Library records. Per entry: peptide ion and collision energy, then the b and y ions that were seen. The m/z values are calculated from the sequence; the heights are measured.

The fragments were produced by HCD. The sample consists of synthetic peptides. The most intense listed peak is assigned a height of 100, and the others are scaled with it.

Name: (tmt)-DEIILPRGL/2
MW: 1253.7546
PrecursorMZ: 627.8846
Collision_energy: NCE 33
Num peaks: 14
132.102 2 y1
189.123 7 y2
345.197 54 b1
442.277 28 y4
474.240 47 b2
533.827 100 b7 2+
555.361 16 y5
562.337 14 b8 2+
587.324 35 b3
668.445 18 y6
700.408 43 b4
781.529 16 y7
813.492 45 b5
910.572 20 y8

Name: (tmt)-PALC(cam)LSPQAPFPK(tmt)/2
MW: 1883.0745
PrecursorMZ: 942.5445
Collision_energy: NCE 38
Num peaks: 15
327.223 2 b1
376.276 10 y1
398.260 31 b2
473.328 100 y2
511.344 20 b3
620.397 4 y3
671.375 21 b4
717.450 24 y4
784.459 13 b5
788.487 6 y5
871.491 20 b6
1013.598 8 y7
1096.602 6 b8
1100.630 3 y8
1167.639 6 b9

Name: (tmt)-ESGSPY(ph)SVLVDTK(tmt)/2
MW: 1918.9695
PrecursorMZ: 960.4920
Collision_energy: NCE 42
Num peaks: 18
359.213 44 b1
376.276 36 y1
446.245 26 b2
477.323 100 y2
503.266 33 b3
590.298 57 b4
592.350 28 y3
687.351 2 b5
691.419 21 y4
804.503 20 y5
903.571 4 y6
930.381 3 b6
990.603 6 y7
1017.413 5 b7
1116.481 6 b8
1229.565 5 b9
1328.634 3 b10
1330.686 4 y9

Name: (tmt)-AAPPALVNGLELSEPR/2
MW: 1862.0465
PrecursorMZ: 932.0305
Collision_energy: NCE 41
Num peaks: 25
175.119 18 y1
272.172 78 y2
301.207 100 b1
372.244 60 b2
401.214 2 y3
469.297 6 b3
488.246 5 y4
601.330 15 y5
637.387 17 b5
649.359 4 y12 2+
730.373 4 y6
746.412 4 y14 2+
750.471 13 b6
843.457 2 y7
849.540 3 b7
900.479 9 y8
963.582 1 b8
1014.521 11 y9
1020.604 2 b9
1113.590 9 y10
1226.674 5 y11
1297.711 5 y12
1394.764 12 y13
1491.817 16 y14
1562.854 3 y15